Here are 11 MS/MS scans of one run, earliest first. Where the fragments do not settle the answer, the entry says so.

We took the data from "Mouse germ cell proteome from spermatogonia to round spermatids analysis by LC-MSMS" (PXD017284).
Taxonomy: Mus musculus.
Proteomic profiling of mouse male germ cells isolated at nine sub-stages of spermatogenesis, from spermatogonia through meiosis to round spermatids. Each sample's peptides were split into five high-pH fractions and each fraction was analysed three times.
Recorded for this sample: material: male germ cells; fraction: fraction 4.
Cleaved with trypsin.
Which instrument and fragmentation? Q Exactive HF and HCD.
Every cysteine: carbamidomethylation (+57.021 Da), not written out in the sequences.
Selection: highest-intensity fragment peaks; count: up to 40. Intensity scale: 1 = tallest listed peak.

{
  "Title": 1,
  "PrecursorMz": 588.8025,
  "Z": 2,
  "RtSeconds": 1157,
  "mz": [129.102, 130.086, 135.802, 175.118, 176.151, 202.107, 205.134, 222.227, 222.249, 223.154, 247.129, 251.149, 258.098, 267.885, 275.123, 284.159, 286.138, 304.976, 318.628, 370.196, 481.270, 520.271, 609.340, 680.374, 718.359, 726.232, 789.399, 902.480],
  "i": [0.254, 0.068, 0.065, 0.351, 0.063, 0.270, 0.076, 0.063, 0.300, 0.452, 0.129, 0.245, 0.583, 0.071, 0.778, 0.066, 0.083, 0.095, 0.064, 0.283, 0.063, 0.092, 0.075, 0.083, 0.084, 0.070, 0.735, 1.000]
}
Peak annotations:
* 175.118 = y1
* 718.359 = y6
* 789.399 = y7
* 902.480 = y8
* 520.271 = y9++
* 275.123 = b2
* 370.196 = b3-H2O
* 247.129 = a2
* 223.154 = internal-HI-CO
* 251.149 = internal-HI
Proposed sequence: HHIANANLMR (99%)
Modifications: none
Formula: C49H81N19O13S
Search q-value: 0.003
Precursor neutral mass: 1175.590 Da
Residues the ladder does not order: N5-M9

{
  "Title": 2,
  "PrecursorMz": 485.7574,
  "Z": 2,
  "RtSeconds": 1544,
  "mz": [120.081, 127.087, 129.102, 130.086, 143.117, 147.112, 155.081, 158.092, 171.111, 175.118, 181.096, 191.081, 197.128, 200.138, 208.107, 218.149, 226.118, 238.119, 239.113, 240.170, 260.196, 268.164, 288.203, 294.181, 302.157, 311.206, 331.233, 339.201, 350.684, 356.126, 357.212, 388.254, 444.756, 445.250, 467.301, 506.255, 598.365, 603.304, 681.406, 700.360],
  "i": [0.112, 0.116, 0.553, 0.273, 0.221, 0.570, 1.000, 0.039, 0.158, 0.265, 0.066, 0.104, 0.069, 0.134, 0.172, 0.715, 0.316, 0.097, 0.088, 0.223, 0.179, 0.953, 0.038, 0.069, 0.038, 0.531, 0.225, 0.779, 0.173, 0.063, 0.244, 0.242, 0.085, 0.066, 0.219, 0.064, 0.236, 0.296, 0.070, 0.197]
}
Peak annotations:
* 175.118 = y1
* 288.203 = y2
* 598.365 = y5
* 226.118 = b2
* 158.092 = y1-NH3
* 681.406 = y6-CH4SO
* 208.107 = b2-H2O
* 356.126 = b3-NH3
Proposed sequence: QPM[Oxidation]PVNIR (90%)
Modifications: oxidation on M3
Formula: C41H71N13O12S
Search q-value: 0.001
Precursor neutral mass: 969.500 Da
Residues the ladder does not order: Q1-P2, P4-N6

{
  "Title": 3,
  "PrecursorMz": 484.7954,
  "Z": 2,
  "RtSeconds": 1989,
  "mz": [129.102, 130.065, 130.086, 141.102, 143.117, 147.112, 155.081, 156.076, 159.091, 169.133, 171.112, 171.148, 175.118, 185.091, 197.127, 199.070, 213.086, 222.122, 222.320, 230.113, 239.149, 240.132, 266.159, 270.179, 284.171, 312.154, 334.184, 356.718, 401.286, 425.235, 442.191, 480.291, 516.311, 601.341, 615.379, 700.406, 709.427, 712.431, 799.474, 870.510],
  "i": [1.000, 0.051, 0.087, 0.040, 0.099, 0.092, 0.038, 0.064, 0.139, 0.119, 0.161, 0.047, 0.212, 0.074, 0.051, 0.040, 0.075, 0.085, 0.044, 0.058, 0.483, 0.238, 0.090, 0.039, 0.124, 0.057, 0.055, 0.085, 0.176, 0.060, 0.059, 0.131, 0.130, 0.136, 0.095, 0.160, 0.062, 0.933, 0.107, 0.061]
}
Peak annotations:
* 175.118 = y1
* 401.286 = y3
* 516.311 = y4
* 615.379 = y5
* 712.431 = y6
* 356.718 = y6++
* 239.149 = b2-H2O
* 240.132 = b2-NH3
* 169.133 = internal-PV-CO
* 197.127 = internal-PV
* 312.154 = internal-PVD
* 425.235 = internal-PVDL
Proposed sequence: QKPVDLLR (99%)
Modifications: none
Formula: C43H77N13O12
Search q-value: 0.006
Precursor neutral mass: 967.576 Da
Residues the ladder does not order: Q1-K2
Probable second peptide in the scan: VAVVNQIAR [z=2] - b2 171.112, b3 270.179, y5 601.341, y6 700.406, y7 799.474, y8 870.510

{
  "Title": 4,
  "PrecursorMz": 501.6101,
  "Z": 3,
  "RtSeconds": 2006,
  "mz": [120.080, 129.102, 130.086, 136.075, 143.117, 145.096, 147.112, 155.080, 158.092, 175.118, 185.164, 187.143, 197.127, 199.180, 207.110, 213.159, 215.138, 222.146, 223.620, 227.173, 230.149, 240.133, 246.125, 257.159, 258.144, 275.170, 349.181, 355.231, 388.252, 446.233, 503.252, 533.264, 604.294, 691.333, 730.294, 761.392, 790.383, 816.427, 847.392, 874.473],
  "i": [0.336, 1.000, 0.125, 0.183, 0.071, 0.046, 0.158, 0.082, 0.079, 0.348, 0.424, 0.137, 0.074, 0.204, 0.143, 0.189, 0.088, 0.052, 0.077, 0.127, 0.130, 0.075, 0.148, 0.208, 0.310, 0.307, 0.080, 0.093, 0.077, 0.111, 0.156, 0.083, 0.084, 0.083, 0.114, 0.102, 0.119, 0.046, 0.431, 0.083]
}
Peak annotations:
* 147.112 = y1
* 847.392 = y8
* 213.159 = b2
* 129.102 = y1-H2O
* 130.086 = y1-NH3
* 185.164 = a2
Proposed sequence: VLITTKPQEMGTGK (60%); QKIDPEVSAFLQK (10%)
The evidence is split between these peptides.
Precursor neutral mass: 1501.808 Da

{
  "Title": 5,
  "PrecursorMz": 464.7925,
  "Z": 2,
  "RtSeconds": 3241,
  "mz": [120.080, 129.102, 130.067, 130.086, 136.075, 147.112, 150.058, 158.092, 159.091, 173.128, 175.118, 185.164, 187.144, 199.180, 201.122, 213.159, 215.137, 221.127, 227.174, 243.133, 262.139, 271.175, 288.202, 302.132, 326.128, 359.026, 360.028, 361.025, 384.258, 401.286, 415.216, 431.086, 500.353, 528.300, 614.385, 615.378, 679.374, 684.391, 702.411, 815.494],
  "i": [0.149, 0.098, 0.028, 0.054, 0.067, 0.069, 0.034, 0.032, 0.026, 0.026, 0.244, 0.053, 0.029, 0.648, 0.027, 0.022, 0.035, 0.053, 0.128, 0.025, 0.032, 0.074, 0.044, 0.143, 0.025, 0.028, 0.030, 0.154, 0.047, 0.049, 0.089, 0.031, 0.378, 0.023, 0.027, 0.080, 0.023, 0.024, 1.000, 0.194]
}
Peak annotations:
* 175.118 = y1
* 288.202 = y2
* 401.286 = y3
* 500.353 = y4
* 615.378 = y5
* 702.411 = y6
* 815.494 = y7
* 227.174 = b2
* 528.300 = b5
* 158.092 = y1-NH3
* 271.175 = y2-NH3
* 384.258 = y3-NH3
* 199.180 = a2
* 173.128 = internal-IS-CO
* 185.164 = internal-VL-CO
* 201.122 = internal-IS
* 213.159 = internal-VL
* 302.132 = internal-SDV
* 415.216 = internal-ISDV
Proposed sequence: IISDVLIR (99%)
Modifications: none
Formula: C42H77N11O12
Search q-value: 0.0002
Precursor neutral mass: 927.570 Da
Residues the ladder does not order: none

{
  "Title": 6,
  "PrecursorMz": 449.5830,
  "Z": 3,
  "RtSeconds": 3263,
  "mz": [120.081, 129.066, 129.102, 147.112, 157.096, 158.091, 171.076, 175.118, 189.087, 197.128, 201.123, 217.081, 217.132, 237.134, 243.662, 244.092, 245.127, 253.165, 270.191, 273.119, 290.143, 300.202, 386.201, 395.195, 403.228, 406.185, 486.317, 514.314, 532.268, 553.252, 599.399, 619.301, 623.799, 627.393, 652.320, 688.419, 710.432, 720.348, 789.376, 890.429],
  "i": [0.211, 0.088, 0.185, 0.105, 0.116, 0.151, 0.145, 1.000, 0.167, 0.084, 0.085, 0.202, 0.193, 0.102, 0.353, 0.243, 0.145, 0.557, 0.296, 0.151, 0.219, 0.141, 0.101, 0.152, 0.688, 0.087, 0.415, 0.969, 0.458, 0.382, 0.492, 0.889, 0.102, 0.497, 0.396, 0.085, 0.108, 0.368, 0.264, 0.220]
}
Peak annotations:
* 175.118 = y1
* 290.143 = y2
* 403.228 = y3
* 532.268 = y4
* 619.301 = y5
* 720.348 = y6
* 270.191 = b2
* 514.314 = b4
* 627.393 = b5
* 158.091 = y1-NH3
* 273.119 = y2-NH3
* 386.201 = y3-NH3
* 253.165 = b2-NH3
* 710.432 = b6-H2O
* 486.317 = a4
* 599.399 = a5
* 171.076 = internal-TS-H2O
* 189.087 = internal-TS
* 217.081 = internal-SE
* 217.132 = internal-PF-CO
* 245.127 = internal-PF
* 120.081 = immonium F
Proposed sequence: IRPFLTSELDR (99%)
Modifications: none
Formula: C60H99N17O18
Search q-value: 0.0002
Precursor neutral mass: 1345.727 Da
Residues the ladder does not order: I1-R2, P3-F4

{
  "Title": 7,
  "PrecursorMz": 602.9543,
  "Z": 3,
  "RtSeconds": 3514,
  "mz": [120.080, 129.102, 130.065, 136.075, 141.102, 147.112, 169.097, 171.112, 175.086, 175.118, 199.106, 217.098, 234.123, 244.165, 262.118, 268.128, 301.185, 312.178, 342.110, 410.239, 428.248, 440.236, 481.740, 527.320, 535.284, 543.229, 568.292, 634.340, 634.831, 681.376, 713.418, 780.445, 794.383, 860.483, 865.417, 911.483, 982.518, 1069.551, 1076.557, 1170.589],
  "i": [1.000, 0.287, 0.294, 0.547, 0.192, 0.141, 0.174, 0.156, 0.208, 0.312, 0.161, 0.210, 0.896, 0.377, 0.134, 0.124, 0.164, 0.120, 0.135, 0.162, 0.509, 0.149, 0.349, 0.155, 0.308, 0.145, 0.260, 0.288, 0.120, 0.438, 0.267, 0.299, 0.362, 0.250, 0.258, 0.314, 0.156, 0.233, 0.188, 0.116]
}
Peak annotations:
* 175.118 = y1
* 312.178 = y2
* 440.236 = y3
* 568.292 = y4
* 681.376 = y5
* 780.445 = y6
* 911.483 = y7
* 982.518 = y8
* 1069.551 = y9
* 535.284 = y9++
* 1170.589 = y10
* 262.118 = b2
* 234.123 = a2
* 171.112 = internal-PT-CO
* 199.106 = internal-PT
* 120.080 = immonium F
* 136.075 = immonium Y
Proposed sequence: NFYDPTSAMVLQQHR (99%)
Modifications: none
Formula: C79H119N23O24S
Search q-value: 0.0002
Precursor neutral mass: 1805.841 Da
Residues the ladder does not order: N1-F2, Y3-P5

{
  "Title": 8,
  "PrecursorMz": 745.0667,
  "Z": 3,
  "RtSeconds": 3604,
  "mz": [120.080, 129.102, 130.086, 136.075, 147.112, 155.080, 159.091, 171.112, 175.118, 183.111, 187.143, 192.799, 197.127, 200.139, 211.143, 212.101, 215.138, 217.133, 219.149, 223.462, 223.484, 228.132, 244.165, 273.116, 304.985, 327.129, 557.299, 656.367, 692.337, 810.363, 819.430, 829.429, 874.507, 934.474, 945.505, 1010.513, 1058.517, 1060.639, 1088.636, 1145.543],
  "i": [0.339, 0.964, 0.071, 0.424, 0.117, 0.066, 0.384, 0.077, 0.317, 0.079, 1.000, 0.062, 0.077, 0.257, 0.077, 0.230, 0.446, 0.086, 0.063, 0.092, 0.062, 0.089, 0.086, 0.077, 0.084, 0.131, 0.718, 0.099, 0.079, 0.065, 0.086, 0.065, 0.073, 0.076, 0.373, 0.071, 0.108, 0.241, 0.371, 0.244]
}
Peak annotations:
* 175.118 = y1
* 557.299 = y5
* 656.367 = y6
* 819.430 = y7
* 1145.543 = y10
* 945.505 = y17++
* 215.138 = b2
* 1088.636 = b10
* 197.127 = b2-H2O
* 187.143 = a2
* 1060.639 = a10
* 212.101 = internal-PN
* 327.129 = internal-PND
* 136.075 = immonium Y
Proposed sequence: TLEPVRPPVVPNDYVPSPTR (90%)
Modifications: none
Formula: C101H161N27O30
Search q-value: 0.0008
Precursor neutral mass: 2232.178 Da
Residues the ladder does not order: T1-L2, P4-V10, P11-D13, P16-T19

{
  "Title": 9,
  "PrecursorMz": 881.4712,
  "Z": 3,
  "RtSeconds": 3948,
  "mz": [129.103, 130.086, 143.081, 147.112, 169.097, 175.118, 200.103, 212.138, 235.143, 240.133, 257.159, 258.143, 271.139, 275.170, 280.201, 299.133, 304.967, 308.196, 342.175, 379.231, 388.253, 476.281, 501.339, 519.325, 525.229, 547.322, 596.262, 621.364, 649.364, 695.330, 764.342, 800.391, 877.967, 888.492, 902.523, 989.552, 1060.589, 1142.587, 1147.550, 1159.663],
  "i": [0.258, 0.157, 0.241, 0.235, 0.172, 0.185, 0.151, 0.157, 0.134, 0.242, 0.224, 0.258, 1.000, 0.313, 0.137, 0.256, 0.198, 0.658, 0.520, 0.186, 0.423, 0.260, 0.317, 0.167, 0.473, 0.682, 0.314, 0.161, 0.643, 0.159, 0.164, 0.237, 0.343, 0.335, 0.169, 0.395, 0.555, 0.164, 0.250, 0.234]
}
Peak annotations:
* 147.112 = y1
* 275.170 = y2
* 388.253 = y3
* 501.339 = y4
* 902.523 = y8
* 989.552 = y9
* 1060.589 = y10
* 1159.663 = y11
* 877.967 = y17++
* 143.081 = b2
* 271.139 = b3
* 342.175 = b4
* 649.364 = b7
* 888.492 = b10
* 129.103 = y1-H2O
* 130.086 = y1-NH3
* 257.159 = y2-H2O
* 258.143 = y2-NH3
* 169.097 = internal-AP
* 200.103 = internal-AQ
* 240.133 = internal-PAA
* 308.196 = internal-PPL
* 379.231 = internal-APPL
* 476.281 = internal-PPLPA
* 525.229 = internal-PPNTD
* 547.322 = internal-PPLPAA
* 596.262 = internal-PPNTDA
Proposed sequence: AAQAPPLPAAPPNTDAVASTQTALLQK (99%)
Modifications: none
Formula: C116H192N32O38
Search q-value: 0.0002
Precursor neutral mass: 2641.392 Da
Residues the ladder does not order: P5-L7, P8-A10, P11-A16, T20-A23

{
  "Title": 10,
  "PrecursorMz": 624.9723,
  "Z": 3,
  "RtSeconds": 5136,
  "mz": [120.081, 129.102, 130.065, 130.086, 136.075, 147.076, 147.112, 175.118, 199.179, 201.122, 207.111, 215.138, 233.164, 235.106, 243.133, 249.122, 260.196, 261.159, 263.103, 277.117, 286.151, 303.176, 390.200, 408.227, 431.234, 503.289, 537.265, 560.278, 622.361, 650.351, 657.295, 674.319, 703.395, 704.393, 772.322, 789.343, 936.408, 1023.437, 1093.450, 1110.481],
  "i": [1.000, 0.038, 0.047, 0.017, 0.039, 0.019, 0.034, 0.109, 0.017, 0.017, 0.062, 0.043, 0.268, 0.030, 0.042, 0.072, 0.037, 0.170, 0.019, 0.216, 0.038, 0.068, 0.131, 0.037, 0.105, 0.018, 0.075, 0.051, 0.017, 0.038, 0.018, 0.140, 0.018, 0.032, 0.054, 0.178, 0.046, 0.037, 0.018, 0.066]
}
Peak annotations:
* 175.118 = y1
* 303.176 = y2
* 431.234 = y3
* 560.278 = y4
* 674.319 = y5
* 789.343 = y6
* 936.408 = y7
* 1023.437 = y8
* 1110.481 = y9
* 261.159 = b2
* 408.227 = b3
* 537.265 = b4
* 650.351 = b5
* 286.151 = y2-NH3
* 657.295 = y5-NH3
* 772.322 = y6-NH3
* 1093.450 = y9-NH3
* 233.164 = a2
* 622.361 = a5
* 201.122 = internal-LS
* 207.111 = internal-SF-CO
* 215.138 = internal-EI-CO
* 235.106 = internal-SF
* 243.133 = internal-EI
* 249.122 = internal-FE-CO
* 263.103 = internal-FD
* 277.117 = internal-FE
* 390.200 = internal-LFE
* 120.081 = immonium F
Proposed sequence: FLFEILSSFDNEQQR (99%)
Modifications: none
Formula: C85H125N21O27
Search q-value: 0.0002
Precursor neutral mass: 1871.895 Da
Residues the ladder does not order: F1-L2

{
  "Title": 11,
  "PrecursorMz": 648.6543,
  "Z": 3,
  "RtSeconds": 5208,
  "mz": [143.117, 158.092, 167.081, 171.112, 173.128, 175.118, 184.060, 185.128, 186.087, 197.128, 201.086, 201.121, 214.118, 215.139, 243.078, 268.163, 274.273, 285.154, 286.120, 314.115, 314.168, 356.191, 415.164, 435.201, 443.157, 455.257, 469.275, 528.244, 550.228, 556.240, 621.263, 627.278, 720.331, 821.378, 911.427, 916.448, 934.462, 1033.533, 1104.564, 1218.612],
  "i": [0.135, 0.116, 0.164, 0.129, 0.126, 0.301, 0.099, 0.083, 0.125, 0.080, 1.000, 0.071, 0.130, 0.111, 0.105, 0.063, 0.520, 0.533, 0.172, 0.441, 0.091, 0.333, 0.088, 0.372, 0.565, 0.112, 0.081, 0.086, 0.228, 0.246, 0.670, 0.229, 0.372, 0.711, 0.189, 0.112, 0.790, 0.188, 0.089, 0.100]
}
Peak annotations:
* 175.118 = y1
* 435.201 = y3
* 550.228 = y4
* 621.263 = y5
* 720.331 = y6
* 821.378 = y7
* 934.462 = y8
* 1033.533 = y9
* 1104.564 = y10
* 1218.612 = y11
* 243.078 = b2
* 314.115 = b3
* 443.157 = b4
* 556.240 = b5
* 627.278 = b6
* 911.427 = b9
* 158.092 = y1-NH3
* 916.448 = y8-H2O
* 286.120 = a3
* 415.164 = a4
* 528.244 = a5
* 143.117 = internal-AV-CO
* 171.112 = internal-AV
* 173.128 = internal-TV-CO
* 185.128 = internal-IA
* 186.087 = internal-NA
* 197.128 = internal-LT-H2O
* 201.086 = internal-AE
* 201.121 = internal-TV
* 214.118 = internal-VN
* 215.139 = internal-LT
* 285.154 = internal-AVN
* 314.168 = internal-AEI
* 356.191 = internal-AVNA
Proposed sequence: [Gln->pyro-Glu]-QMAEIAVNAVLTVADMER (99%)
Modifications: cyclisation to pyroglutamate on the N-terminus
Formula: C82H138N22O28S2
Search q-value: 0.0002
Precursor neutral mass: 1942.941 Da
Residues the ladder does not order: Q1-M2, M16-E17